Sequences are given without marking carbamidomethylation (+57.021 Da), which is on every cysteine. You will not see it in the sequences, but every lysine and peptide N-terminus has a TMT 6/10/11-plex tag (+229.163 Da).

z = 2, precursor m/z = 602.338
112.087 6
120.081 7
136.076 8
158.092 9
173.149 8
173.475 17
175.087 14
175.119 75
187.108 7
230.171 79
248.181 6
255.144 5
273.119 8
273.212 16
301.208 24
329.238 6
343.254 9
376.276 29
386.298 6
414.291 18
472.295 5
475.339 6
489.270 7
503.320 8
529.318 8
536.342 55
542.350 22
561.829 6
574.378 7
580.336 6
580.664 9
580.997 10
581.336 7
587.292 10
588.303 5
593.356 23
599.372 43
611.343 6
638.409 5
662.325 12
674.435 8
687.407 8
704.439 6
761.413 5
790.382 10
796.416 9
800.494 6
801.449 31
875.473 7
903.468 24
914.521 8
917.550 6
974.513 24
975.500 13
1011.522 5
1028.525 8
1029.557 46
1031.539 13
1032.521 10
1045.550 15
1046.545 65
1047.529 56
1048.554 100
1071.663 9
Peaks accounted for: 175.119 y1, 662.325 y5, 790.382 y6, 903.468 y7, 301.208 b1, 414.291 b2, 542.350 b3, 599.372 b4, 801.449 b5, 914.521 b6, 1029.557 b7, 158.092 y1-NH3, 273.119 y2-NH3, 587.292 y4-H2O, 273.212 a1, 386.298 a2, 112.087 immonium R-NH3, 230.171 whole tag
Best hit: ALQGW(+15.99)LDR
Match confidence: 0.90
Modifications: oxidation on W5 | Molecular formula: C51[13C]4H87N14[15N]O15 | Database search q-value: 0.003

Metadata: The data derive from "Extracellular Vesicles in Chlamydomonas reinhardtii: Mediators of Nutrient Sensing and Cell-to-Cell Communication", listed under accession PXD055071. The sample was prepared from Chlamydomonas reinhardtii. The sample: material: extracellular vesicles from culture medium. The protease here was trypsin. Tandem mass spectra were obtained on Orbitrap Fusion by means of HCD fragmentation.